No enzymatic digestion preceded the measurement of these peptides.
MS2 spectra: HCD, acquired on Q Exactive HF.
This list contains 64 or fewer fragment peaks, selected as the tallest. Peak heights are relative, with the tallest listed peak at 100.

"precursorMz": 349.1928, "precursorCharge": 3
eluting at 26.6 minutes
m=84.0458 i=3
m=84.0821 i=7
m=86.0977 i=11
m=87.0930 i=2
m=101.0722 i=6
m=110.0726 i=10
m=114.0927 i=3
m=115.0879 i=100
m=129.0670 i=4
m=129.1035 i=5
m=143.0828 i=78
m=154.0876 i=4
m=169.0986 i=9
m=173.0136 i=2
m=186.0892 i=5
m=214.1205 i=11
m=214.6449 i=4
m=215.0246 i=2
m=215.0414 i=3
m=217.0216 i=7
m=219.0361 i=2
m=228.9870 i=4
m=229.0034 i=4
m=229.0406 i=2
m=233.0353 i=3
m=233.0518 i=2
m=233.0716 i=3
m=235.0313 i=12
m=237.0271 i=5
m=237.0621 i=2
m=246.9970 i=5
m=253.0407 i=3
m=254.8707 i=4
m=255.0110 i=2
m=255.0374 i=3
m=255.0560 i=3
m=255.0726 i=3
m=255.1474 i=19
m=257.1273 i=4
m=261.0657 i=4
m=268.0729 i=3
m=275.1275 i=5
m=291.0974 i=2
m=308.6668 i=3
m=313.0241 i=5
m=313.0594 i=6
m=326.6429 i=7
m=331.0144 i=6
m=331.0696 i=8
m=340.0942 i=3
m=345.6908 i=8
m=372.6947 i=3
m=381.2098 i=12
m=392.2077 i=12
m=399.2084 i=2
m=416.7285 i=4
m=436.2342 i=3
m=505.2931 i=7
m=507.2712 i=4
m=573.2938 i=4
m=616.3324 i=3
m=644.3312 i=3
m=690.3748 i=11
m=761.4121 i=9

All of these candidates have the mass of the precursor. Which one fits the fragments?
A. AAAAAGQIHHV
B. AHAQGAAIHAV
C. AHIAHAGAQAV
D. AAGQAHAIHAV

A, that is, AAAAAGQIHHV. Matched b and y ions stand at 10 for A, 0 for B, 0 for C and 2 for D.

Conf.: near certain
Fragment annotation:
imm(Q-NH3)	84.0458
imm(L/I)	86.0977
imm(Q)	101.0722
imm(H)	110.0726
a2	115.0879
int. AG	129.0670
b2	143.0828
int. GQ	186.0892
b3	214.1205
y2	255.1474
int. AGQ	257.1273
int. HH	275.1275
y5-NH3++	308.6668
y6++	345.6908
y7-NH3++	372.6947
y7++	381.2098
y3	392.2077
y8++	416.7285
int. GQIH	436.2342
y4	505.2931
y6	690.3748
y7	761.4121